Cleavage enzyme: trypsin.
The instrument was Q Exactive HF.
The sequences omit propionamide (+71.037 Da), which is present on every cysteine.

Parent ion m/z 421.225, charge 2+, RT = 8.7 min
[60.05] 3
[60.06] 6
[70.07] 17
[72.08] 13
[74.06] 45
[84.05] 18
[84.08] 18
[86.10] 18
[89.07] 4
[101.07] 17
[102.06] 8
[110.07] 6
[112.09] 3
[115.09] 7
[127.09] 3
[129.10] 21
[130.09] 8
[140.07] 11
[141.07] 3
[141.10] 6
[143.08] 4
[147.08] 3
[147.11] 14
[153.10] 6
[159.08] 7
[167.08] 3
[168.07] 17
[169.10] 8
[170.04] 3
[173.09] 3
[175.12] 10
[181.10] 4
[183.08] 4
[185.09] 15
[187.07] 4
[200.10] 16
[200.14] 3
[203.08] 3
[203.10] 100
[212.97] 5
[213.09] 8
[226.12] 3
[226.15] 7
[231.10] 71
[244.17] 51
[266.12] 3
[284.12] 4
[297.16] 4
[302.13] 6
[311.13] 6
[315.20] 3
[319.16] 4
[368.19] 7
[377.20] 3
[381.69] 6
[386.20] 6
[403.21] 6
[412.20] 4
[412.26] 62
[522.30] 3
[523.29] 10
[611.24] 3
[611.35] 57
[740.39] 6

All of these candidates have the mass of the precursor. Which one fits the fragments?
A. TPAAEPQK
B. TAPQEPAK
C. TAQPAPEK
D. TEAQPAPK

TEAQPAPK, candidate D. The counts of b and y ions that match are 2 for A, 4 for B, 3 for C and 8 for D.

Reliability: 99%
Identified fragments:
mz,ion
203.10,a2+
231.10,b2+
412.26,y4+
611.35,y6+
244.17,y2+
74.06,a1+
129.10,y1-H2O+
84.05,Imm-E-H2O
84.08,Imm-K-NH3
70.07,Imm-P
101.07,Imm-Q
200.10,internal AQ
147.11,y1+
523.29,y5-NH3+
169.10,internal PA
102.06,Imm-E
213.09,b2-H2O+
130.09,y1-NH3+
226.15,y2-H2O+
368.19,internal AQPA
141.10,internal PA-CO
740.39,y7+
302.13,b3+
297.16,internal AQP
284.12,b3-H2O+
315.20,y3+
226.12,internal QP